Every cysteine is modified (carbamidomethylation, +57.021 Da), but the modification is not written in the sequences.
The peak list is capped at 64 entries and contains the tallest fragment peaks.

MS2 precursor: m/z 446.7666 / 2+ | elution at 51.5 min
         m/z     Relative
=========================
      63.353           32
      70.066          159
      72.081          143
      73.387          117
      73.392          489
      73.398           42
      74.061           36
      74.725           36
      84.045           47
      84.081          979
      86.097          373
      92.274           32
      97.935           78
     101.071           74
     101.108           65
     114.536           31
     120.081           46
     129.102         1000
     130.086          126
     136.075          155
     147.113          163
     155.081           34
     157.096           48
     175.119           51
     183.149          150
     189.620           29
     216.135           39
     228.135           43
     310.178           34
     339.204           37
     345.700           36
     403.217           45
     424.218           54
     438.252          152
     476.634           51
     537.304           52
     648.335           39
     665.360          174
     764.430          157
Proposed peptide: KVQINYK
Reliability: secure, 99%
Modifications: none
Calculated mass: 891.5178 Da
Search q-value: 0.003
Protein: Vitellogenin (NEMVEDRAFT_v1g205229, A7S177)
Organism: Nematostella vectensis
Precursor neutral mass: 891.519 Da
Explained peaks: y(1)-H2O (129.10) | imm K-NH3 (84.08) | imm L/I (86.10) | y(5) (665.36) | y(1) (147.11) | y(6) (764.43) | imm Y (136.08) | parent-NH3++ (438.25) | imm V (72.08) | y(1)-NH3 (130.09) | imm Q (101.07) | a(1) (101.11) | y(3) (424.22) | y(4) (537.30) | imm Q-NH3 (84.05) | y(5)-NH3 (648.34) | b(3)-NH3 (339.20) | y(2) (310.18)

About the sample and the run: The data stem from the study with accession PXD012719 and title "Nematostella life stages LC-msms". Taxonomy: Nematostella vectensis. Enzyme: trypsin. Setup: Q Exactive, HCD.